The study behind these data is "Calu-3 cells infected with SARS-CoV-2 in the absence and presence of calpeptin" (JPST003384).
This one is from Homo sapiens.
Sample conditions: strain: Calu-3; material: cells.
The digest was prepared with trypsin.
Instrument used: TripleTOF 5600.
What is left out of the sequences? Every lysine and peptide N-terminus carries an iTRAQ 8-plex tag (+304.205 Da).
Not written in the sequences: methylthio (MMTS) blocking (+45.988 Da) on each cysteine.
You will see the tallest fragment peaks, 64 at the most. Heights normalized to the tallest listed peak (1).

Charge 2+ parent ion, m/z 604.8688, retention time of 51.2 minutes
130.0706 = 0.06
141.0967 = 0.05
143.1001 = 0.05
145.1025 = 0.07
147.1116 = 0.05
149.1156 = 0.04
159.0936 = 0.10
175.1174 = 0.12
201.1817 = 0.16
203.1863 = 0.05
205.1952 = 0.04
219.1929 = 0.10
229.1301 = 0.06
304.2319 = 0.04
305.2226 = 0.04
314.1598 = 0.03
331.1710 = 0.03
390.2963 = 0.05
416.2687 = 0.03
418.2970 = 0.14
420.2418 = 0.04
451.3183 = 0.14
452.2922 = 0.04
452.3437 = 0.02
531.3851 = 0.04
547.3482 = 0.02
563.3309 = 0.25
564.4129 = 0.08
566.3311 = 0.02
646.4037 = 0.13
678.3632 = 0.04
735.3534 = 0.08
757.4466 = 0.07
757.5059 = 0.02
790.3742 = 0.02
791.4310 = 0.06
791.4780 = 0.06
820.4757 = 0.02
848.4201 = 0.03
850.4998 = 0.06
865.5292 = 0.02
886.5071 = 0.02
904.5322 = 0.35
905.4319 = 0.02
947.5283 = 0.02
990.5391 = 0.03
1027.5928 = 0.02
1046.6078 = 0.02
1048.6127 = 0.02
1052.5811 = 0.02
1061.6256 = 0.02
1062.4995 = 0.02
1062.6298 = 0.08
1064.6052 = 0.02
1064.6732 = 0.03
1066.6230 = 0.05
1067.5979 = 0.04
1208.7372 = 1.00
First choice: ILDFGLAR [very low] or LIDFGLAR [very low] or IIDFGLAR [very low]
Mass alone cannot separate the I and L versions.
Observed mass: 1207.723 Da
Fragment matches for the leading candidate:
175.1174: y1
229.1301: y2-NH3
331.1710: y6-NH3++
390.2963: a1
416.2687: y4
418.2970: b1
531.3851: b2
563.3309: y5
646.4037: b3
678.3632: y6
791.4310: y7
850.4998: b5
1208.7372: precursor